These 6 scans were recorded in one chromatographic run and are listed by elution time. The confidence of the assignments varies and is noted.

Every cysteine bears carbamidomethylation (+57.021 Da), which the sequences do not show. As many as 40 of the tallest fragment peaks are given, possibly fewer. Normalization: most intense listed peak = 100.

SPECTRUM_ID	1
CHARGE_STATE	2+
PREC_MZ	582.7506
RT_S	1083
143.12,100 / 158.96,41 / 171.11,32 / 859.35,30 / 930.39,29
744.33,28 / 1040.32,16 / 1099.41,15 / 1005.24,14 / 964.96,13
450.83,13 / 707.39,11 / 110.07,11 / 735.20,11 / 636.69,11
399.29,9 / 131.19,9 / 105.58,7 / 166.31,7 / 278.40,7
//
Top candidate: no reliable match

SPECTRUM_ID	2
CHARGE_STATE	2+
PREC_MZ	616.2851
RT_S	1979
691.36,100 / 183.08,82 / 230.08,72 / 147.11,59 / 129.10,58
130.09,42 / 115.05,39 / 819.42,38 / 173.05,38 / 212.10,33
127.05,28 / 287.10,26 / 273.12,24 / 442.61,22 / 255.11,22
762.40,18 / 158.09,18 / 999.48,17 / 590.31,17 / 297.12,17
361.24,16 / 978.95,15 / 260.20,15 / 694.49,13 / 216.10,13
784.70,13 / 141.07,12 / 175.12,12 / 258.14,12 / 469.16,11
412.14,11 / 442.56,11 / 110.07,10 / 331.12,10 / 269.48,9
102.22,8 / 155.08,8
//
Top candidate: no confident match

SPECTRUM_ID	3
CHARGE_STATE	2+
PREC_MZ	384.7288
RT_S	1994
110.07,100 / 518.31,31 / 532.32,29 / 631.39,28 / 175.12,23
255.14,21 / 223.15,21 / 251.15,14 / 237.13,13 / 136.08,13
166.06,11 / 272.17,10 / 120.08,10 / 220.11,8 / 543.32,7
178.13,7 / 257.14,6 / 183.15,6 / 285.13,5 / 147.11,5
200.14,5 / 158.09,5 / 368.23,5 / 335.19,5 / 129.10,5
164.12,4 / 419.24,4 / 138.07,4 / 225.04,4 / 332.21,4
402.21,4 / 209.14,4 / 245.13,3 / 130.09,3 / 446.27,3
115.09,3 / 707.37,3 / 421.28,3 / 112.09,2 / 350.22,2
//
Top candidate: unknown

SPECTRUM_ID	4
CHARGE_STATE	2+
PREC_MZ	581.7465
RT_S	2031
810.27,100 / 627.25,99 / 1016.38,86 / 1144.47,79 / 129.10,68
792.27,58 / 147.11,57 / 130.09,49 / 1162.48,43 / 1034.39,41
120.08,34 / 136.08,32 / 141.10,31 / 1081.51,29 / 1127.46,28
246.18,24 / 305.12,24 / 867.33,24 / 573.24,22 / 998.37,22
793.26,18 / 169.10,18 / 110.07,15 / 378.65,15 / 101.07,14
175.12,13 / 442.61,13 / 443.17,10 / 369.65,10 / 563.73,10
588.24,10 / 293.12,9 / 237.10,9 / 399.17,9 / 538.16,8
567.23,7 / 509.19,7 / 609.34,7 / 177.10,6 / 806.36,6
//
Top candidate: not identified

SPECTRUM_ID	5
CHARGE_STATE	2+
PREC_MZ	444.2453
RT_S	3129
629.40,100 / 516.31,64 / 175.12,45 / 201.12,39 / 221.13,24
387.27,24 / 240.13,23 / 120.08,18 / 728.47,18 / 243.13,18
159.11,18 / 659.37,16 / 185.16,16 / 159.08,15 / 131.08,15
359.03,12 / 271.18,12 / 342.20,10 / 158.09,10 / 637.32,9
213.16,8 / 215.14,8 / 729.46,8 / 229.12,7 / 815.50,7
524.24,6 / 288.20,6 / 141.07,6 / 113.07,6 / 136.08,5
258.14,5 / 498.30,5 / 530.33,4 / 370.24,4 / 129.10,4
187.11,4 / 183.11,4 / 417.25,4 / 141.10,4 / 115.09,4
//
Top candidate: EVIEELR
Conf.: uncertain
Other possibilities: DIELLER - outside chance
Another sequence also explains some of the peaks.
Assignments for the first candidate: 175.12 [y1]; 288.20 [y2]; 417.25 [y3]; 659.37 [y5]; 229.12 [b2]; 342.20 [b3]; 158.09 [y1-17]; 271.18 [y2-17]; 201.12 [a2]
Probably co-isolated: ASVLEVLR, charge 2, m/z 443.77; its peaks: 159.08 [b2]; 258.14 [b3]; 387.27 [y3]; 516.31 [y4]; 629.40 [y5]; 728.47 [y6]; 815.50 [y7]

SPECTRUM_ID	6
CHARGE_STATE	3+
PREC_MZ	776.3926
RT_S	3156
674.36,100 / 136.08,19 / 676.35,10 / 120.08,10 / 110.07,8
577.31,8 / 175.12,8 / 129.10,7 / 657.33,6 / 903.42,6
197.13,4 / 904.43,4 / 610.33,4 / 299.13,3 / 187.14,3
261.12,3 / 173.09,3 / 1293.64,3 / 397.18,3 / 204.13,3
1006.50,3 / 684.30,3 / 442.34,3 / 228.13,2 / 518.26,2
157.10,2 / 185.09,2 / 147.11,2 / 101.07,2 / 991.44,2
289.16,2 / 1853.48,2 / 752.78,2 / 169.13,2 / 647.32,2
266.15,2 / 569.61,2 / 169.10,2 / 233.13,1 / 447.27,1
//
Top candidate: YPVIHPQGNFGTIGGDPPAAYR
Conf.: probable
Other possibilities: -
Precursor mass error: +2.8 ppm | Bond coverage: 7 of 21
Assignments: 175.12 [y1]; 577.31 [y5]; 289.16 [y5^2]; 674.36 [y6]; 903.42 [y9]; 261.12 [b2]; 610.33 [b5]; 1006.50 [b9]; 657.33 [y6-17]; 1293.64 [b12-18]; 647.32 [b12-18^2]; 233.13 [a2]; 169.10 [int(PA)]; 169.13 [int(PV-28)]; 197.13 [int(PV)]; 228.13 [int(IGG)]; 266.15 [int(PPA)]; 397.18 [int(PQGN)]; 447.27 [int(PVIH)]; 101.07 [immonium Q]; 110.07 [immonium H]; 120.08 [immonium F]; 136.08 [immonium Y]

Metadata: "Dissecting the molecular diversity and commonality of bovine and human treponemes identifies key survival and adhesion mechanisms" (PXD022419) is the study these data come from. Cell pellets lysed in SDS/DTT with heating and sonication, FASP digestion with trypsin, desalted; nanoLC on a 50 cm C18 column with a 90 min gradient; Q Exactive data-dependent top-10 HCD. The digesting enzyme was trypsin. The spectra were recorded on Q Exactive.